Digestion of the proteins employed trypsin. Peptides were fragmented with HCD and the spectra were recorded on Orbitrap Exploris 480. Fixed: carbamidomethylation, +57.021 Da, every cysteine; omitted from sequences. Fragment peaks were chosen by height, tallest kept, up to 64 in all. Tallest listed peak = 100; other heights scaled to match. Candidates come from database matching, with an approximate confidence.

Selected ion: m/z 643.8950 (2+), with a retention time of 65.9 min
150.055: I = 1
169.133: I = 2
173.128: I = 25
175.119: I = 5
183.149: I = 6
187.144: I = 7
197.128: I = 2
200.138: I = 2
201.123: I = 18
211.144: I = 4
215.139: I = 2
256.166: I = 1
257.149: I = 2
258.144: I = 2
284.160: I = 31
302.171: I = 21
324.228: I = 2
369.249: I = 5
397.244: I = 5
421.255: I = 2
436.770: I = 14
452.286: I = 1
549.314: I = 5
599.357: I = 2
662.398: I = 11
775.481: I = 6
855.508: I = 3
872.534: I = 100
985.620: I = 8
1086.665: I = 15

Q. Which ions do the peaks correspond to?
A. y7 at 872.53, b3-H2O at 284.16, a2 at 173.13, b3 at 302.17, b2 at 201.12, y9 at 1086.67, y7^2 at 436.77, y5 at 662.40, y8 at 985.62, internal-LT-CO at 187.14, internal-LP-CO at 183.15, y6 at 775.48, y1 at 175.12, y4 at 549.31, b4-H2O at 397.24, internal-LP at 211.14, y7-NH3 at 855.51, internal-LT at 215.14, internal-LT-H2O at 197.13, y3 at 421.26, internal-LPI at 324.23, internal-PILQF at 599.36, internal-PILQ at 452.29

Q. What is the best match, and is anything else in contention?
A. {"SLTLPILQFVR": "confident, 99%"}